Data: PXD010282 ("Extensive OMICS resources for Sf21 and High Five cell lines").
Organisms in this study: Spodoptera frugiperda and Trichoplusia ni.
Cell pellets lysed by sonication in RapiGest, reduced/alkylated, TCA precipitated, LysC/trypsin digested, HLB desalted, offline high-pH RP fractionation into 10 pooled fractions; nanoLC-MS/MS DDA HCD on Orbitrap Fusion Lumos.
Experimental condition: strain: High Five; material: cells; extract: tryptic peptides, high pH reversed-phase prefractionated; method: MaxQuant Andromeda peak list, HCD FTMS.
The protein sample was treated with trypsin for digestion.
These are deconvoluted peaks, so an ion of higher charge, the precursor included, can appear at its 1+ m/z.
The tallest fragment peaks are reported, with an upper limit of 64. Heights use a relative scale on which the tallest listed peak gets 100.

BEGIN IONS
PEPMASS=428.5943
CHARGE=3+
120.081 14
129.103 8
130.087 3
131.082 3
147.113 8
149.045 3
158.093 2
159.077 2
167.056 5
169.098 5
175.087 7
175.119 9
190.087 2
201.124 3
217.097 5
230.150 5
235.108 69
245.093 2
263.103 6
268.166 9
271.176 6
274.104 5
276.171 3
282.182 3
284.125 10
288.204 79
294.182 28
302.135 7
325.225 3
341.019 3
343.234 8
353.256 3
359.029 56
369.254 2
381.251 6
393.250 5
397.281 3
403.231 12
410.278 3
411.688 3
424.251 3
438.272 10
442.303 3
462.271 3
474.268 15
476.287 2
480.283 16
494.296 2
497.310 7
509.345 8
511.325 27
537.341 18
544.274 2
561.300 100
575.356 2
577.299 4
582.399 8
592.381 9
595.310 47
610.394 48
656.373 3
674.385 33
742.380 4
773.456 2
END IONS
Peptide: TKLPAVISADLR
Reliability: firm
Other possibilities: none in contention
Modifications: none
Molecular formula: C57H102N16O17
Monoisotopic mass: 1282.7609 Da
Error: +0.1 ppm
Share of listed intensity explained: 52%
Bond coverage: 9 of 11
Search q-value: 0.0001
Protein match: Electron transfer flavoprotein subunit beta (LOC113505026, A0A7E5WRD6)
Measured neutral mass: 1282.761 Da
Order taken from the database: T1-K2, P4-A5
Peak assignments:
y1	175.119
y2	288.204
y3	403.231
y4	474.268
y5	561.300
y6	674.385
y7	773.456
b2	230.150
b3	343.234
b5	511.325
b6	610.394
y1-17	158.093
y2-17	271.176
y5-17	544.274
y6-18	656.373
y9-18(2+)	462.271
b3-18	325.225
b5-17	494.296
b6-18	592.381
a6	582.399
internal SA-28	131.082
internal SA	159.077
internal PA	169.098
internal IS	201.124
internal PAV	268.166
internal SAD	274.104
internal LPA	282.182
internal LPAV	381.251
internal KLPA	410.278